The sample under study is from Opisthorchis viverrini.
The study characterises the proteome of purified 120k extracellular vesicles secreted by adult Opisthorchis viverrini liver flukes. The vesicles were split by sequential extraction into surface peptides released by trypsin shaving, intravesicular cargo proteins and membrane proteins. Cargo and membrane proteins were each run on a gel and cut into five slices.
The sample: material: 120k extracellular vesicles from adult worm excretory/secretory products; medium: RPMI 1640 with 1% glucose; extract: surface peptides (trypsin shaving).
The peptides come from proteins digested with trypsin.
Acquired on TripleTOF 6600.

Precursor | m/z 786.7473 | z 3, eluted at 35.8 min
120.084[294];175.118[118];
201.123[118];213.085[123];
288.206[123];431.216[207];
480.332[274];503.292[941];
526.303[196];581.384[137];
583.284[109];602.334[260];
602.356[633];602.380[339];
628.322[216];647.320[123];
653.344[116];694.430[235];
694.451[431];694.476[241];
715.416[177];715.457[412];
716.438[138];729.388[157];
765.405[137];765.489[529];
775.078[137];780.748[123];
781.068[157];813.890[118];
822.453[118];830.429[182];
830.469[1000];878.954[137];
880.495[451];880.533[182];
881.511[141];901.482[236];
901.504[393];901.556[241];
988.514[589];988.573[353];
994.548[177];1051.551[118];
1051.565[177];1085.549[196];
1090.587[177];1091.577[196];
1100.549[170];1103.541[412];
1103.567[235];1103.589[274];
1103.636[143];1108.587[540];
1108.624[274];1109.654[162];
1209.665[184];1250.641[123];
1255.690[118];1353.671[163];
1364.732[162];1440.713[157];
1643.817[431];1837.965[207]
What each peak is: 175.12 y1 +R; 288.21 y2 +L; 503.29 y4 +SQ; 602.36 y5 +V; 715.46 y6 +L; 830.47 y7 +D; 901.50 y8 +A; 1103.57 y10 +DS; 1250.64 y11 +F; 480.33 b4; 581.38 b5 +T; 694.45 b6 +I; 765.49 b7 +A; 880.53 b8 +D; 526.30 b10^2 +NG; 1108.62 b11 +G; 1255.69 b12 +F; 729.39 b14^2 +DS; 1643.82 b16 +AD; 878.95 b17^2 +L; 1085.55 y10-H2O; 1090.59 b11-H2O; 1091.58 b11-NH3; 1353.67 b13-NH3; 1440.71 b14-NH3; 813.89 b16-NH3^2; 1837.97 b18-H2O; 780.75 precursor-H2O^3; 781.07 precursor-NH3^3; 120.08 immonium F
Peptide candidates:
1. RLPLTIADNGGFDSADLVSQLR (very high, 99%)
Modified residues: none
Molecular formula: C102H168N30O34
Intensity explained: 54%
Cleavages seen: 15 of 21
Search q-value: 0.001
Observed mass: 2357.220 Da